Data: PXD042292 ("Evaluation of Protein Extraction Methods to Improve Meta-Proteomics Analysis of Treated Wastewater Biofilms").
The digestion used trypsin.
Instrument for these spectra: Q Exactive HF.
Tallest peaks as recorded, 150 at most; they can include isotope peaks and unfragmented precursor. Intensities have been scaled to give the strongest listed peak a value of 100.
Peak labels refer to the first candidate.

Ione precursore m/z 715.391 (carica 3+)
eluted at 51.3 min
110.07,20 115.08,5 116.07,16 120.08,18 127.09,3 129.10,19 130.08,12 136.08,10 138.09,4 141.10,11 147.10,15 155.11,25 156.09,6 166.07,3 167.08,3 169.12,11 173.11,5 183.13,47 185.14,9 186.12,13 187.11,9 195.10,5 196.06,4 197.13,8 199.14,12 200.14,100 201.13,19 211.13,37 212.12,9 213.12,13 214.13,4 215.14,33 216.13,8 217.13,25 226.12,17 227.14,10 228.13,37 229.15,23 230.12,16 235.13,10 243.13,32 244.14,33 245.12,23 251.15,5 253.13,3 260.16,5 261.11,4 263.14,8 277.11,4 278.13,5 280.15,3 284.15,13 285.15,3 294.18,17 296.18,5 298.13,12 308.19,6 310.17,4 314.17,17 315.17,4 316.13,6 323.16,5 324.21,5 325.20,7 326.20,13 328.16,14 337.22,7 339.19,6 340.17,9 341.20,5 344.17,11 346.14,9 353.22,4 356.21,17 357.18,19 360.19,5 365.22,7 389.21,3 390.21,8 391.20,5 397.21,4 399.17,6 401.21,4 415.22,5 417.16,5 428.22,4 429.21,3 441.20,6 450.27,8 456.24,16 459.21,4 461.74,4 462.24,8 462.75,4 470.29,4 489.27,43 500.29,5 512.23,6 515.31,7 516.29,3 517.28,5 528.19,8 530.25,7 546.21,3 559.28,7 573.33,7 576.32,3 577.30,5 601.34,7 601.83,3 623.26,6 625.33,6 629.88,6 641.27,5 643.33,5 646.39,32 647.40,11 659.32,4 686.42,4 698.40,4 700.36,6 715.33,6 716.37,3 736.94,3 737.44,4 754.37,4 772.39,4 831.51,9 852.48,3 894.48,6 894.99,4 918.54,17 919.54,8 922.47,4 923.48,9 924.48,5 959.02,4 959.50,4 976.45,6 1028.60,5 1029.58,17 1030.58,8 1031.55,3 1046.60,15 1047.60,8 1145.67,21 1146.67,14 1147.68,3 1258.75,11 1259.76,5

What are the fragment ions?
120.08 is imm(F); 197.13 is y(3) 2+; 200.14 is a(2); 217.13 is y(4)-NH3 2+; 228.13 is b(2); 294.18 is y(2); 314.17 is int LEA; 315.17 is int LEA 13C; 353.22 is int PVGV; 357.18 is b(3); 417.16 is int ADET; 428.22 is b(4); 450.27 is y(4); 459.21 is int DETL; 500.29 is int PVGVF; 573.33 is y(11) 2+; 629.88 is y(12) 2+; 646.39 is y(6); 647.40 is y(6) 13C; 686.42 is y(13) 2+; 736.94 is y(14) 2+; 737.44 is y(14) 2+ 13C; 831.51 is y(8); 894.48 is y(17) 2+; 894.99 is y(17) 2+ 13C; 918.54 is y(9); 919.54 is y(9) 13C; 959.02 is y(18) 2+; 1028.60 is y(10)-H2O; 1029.58 is y(10)-NH3; 1030.58 is y(10)-NH3 13C; 1046.60 is y(10); 1047.60 is y(10) 13C; 1145.67 is y(11); 1146.67 is y(11) 13C; 1147.68 is y(11) 13C2; 1258.75 is y(12); 1259.76 is y(12) 13C

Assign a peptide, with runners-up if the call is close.
* NLEADETLLVQSGKPVGVFK: almost certain, 99%